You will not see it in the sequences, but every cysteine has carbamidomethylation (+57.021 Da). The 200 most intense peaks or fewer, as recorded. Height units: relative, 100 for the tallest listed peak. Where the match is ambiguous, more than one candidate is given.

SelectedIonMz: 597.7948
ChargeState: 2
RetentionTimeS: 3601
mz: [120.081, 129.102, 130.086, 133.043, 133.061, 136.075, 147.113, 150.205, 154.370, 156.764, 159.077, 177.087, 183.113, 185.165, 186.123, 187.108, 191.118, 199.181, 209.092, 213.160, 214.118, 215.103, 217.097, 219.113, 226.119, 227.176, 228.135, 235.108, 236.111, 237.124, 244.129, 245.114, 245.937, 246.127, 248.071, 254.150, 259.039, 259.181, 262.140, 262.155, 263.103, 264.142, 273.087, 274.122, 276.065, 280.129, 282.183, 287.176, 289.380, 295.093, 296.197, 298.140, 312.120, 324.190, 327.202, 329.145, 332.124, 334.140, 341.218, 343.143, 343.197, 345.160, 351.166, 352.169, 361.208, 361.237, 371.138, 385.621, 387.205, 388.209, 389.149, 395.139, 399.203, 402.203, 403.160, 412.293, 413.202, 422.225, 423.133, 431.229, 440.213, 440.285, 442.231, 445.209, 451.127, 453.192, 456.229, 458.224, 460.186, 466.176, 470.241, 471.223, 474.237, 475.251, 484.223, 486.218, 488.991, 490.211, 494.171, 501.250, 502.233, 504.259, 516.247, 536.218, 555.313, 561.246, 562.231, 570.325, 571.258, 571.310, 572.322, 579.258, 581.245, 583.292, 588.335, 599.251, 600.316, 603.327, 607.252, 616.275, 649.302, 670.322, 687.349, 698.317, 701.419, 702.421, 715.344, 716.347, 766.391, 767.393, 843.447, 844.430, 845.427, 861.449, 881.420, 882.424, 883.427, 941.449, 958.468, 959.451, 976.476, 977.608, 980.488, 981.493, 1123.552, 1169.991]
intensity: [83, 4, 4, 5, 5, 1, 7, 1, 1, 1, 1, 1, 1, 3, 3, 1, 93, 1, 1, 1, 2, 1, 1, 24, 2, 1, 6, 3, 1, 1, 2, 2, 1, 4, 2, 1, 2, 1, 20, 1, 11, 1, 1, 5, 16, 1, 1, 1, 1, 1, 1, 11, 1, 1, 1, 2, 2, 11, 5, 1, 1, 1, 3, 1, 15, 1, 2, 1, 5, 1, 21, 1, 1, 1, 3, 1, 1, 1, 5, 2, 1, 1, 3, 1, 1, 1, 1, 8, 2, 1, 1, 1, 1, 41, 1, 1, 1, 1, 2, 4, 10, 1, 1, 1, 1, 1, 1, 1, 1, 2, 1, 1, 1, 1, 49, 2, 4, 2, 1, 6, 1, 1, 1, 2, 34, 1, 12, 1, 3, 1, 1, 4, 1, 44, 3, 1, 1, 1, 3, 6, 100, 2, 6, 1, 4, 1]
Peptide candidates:
1. AFDCLLNVDK - firm, 99%
PTMs: only the fixed ones; Intensity explained: 84%; Neutral mass: 1193.575 Da; Cleavage: one end was not made by the enzyme; Order not shown by the fragments: none
Peak identities:
976.48 y8
191.12 a2
120.08 F immonium
588.34 y5
861.45 y7
475.25 y4
701.42 y6
219.11 b2
389.15 int. DCL
262.14 y2
276.07 int. DC
361.21 y3
263.10 int. FD
334.14 b3
502.23 int. DCLL
458.22 y4-NH3
147.11 y1
959.45 y8-NH3
228.14 int. LN
423.13 int. FDC
274.12 int. CL
387.21 int. CLL
341.22 int. LLN
133.04 C(cam) immonium
129.10 y1-H2O
1123.55 y9
246.13 int. CL-CO
844.43 y7-NH3
501.25 int. CLLN
130.09 y1-NH3
235.11 int. FD-CO
442.23 int. LNVD
186.12 int. NV-CO
958.47 y8-H2O
329.15 int. NVD
214.12 int. NV
244.13 y2-H2O
248.07 int. DC-CO
494.17 b4
571.31 y5-NH3
245.11 y2-NH3
431.23 y7++
327.20 int. LNV
466.18 a4
579.26 a5
227.18 int. LL
343.20 y3-H2O
607.25 b5
440.29 int. LLNV
843.45 y7-H2O
536.22 int. FDCL
570.33 y5-H2O
199.18 int. LL-CO
702.42 y6 13C
187.11 int. VD-CO
422.23 y7-H2O++
215.10 int. VD
845.43 y7-NH3 13C
236.11 int. FD-CO 13C
388.21 int. CLL 13C

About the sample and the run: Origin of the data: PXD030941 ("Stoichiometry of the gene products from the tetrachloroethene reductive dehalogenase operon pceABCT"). The protease used was trypsin. Acquisition was done on Orbitrap Exploris 480.